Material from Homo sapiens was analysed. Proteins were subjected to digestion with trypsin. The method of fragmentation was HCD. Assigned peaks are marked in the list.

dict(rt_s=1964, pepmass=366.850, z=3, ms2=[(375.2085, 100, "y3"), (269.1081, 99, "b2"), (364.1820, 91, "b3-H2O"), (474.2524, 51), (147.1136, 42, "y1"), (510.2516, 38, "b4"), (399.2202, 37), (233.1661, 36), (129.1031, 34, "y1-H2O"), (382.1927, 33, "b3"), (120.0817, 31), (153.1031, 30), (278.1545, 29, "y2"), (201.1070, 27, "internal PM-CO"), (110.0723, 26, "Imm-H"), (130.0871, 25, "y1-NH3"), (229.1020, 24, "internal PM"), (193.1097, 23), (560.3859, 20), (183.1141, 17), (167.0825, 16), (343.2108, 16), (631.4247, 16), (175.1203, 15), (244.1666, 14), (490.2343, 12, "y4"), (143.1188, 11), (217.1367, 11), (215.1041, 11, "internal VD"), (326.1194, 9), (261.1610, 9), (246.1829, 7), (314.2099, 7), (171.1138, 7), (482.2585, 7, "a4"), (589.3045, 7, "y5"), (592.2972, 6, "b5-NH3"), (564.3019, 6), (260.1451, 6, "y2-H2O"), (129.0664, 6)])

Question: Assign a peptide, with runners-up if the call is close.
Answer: HMLQVDPMK (0.90)

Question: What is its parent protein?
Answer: 5'-AMP-activated protein kinase catalytic subunit alpha-1 (PRKAA1, Q13131), residues 258 to 266.

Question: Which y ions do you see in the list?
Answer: y1, y2, y3, y4 and y5.

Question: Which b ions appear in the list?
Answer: b2, b3 and b4.

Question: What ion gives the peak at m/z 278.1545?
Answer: You are looking at y2 at m/z 278.1545, which corresponds to the last 2 residues (MK), charge 1+.